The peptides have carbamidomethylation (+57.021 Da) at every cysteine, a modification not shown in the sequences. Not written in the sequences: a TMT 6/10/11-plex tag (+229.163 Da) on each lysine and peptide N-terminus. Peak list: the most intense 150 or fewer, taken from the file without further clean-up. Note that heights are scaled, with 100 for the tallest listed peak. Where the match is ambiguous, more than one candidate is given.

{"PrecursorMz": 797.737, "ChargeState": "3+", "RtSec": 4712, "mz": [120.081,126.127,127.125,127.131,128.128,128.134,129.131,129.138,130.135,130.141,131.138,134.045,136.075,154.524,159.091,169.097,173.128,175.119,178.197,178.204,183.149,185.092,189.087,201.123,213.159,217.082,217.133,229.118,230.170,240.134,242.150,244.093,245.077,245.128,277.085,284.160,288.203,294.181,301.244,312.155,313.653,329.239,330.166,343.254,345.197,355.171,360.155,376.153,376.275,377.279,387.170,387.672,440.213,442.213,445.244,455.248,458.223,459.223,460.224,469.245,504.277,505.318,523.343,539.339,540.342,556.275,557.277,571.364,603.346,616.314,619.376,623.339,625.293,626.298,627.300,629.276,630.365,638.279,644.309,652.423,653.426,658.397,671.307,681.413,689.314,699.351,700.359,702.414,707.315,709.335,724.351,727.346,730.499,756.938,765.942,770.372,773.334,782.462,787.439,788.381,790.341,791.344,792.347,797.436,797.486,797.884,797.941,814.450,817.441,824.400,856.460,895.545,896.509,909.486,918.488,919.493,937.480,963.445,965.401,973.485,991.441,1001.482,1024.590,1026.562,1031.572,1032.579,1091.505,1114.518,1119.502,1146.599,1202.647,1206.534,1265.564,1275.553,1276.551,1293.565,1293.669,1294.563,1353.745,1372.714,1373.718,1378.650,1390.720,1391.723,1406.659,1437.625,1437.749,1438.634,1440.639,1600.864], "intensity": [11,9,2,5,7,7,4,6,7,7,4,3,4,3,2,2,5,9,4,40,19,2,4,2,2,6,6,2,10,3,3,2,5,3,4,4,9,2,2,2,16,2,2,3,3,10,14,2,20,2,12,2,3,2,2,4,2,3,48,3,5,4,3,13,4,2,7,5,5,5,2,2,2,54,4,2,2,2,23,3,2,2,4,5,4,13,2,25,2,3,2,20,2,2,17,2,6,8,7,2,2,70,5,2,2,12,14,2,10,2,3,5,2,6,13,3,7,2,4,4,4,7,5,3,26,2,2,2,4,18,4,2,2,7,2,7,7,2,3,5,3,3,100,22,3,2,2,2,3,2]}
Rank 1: DDPSM[Oxidation]PLPFDLTDVVSELR
Confidence in the match: 0.99
Monoisotopic mass: 2390.1878 Da | Bonds covered: 16 of 18 | Precursor neutral mass: 2390.189 Da | Stretches of unproven order: P6-L7, S16-E17
Peak annotations:
- 1390.72: y12
- 791.34: b5
- 626.30: b4-H2O
- 460.22: b2
- 1031.57: y9
- 702.41: y6
- 644.31: b4
- 1391.72: y12 13C
- 727.35: b5-CH4SO
- 1146.60: y10
- 360.16: int(PFD)
- 918.49: y8
- 120.08: immonium F
- 230.17: tag ion
- 817.44: y7
- 126.13: reporter
- 288.20: y2
- 175.12: y1
- 1001.48: b7
- 130.14: reporter
- 128.13: reporter
- 557.28: b3
- 1293.67: y11
- 128.13: reporter
- 937.48: b7-CH4SO
- 130.14: reporter
- 773.33: b5-H2O
- 217.13: int(PF-CO)
- 129.14: reporter
- 217.08: int(TD)
- 127.13: reporter
- 1372.71: y12-H2O
- 603.35: y5
- 792.35: b5 13C
- 504.28: y4
- 616.31: a4
- 627.30: b4-H2O 13C
- 129.13: reporter
- 689.31: int(PFDLTD)
- 189.09: int(TD-CO)
- 131.14: reporter
- 973.49: a7
- 345.20: b1
- 245.13: int(PF)
- 1373.72: y12-H2O 13C
- 919.49: y8 13C
- 201.12: int(DL-CO)
- 127.13: reporter
- 1600.86: y14
- 312.16: int(DLT-H2O)
- 330.17: int(DLT)
- 442.21: b2-H2O
- 229.12: int(DL)
- 824.40: b6-CH4SO
- 1032.58: y9 13C
- 185.09: int(PS)

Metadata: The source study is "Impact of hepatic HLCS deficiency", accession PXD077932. The sample comes from Mus musculus. Digestion protease: trypsin. How were the spectra acquired? On Orbitrap Fusion Lumos, using HCD.